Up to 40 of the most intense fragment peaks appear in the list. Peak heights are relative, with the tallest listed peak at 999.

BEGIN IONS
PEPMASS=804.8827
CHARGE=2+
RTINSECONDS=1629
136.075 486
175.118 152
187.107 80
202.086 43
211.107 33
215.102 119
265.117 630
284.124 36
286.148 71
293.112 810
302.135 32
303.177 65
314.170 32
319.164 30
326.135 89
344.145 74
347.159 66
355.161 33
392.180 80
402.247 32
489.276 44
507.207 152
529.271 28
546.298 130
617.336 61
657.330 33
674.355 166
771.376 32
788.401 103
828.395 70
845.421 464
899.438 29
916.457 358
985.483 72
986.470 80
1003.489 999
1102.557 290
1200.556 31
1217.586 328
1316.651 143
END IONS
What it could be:
* YEVDVSAGNGAGSVQR	firm, 99%
Formula: C66H105N21O26; Neutral mass: 1607.751 Da
Ions assigned: Y immonium = 136.08, y1 = 175.12, internal-VS = 187.11, internal-VD = 215.10, a2 = 265.12, internal-DVS-H2O = 284.12, y2-NH3 = 286.15, b2 = 293.11, internal-DVS = 302.14, y2 = 303.18, internal-VDV = 314.17, internal-EVD-H2O = 326.14, internal-EVD = 344.15, b3 = 392.18, y3 = 402.25, y4 = 489.28, b4 = 507.21, y5-NH3 = 529.27, y5 = 546.30, y6 = 617.34, y7-NH3 = 657.33, y7 = 674.36, y8-NH3 = 771.38, y8 = 788.40, y9-NH3 = 828.40, y9 = 845.42, y10-NH3 = 899.44, y10 = 916.46, y11-H2O = 985.48, y11-NH3 = 986.47, y11 = 1003.49, y12 = 1102.56, y13-NH3 = 1200.56, y13 = 1217.59, y14 = 1316.65

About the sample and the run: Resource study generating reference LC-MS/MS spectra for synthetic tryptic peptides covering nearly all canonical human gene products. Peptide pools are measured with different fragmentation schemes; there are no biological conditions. Recorded for this sample: run type: standard. Precursors were fragmented using HCD. The sample consists of synthetic peptides.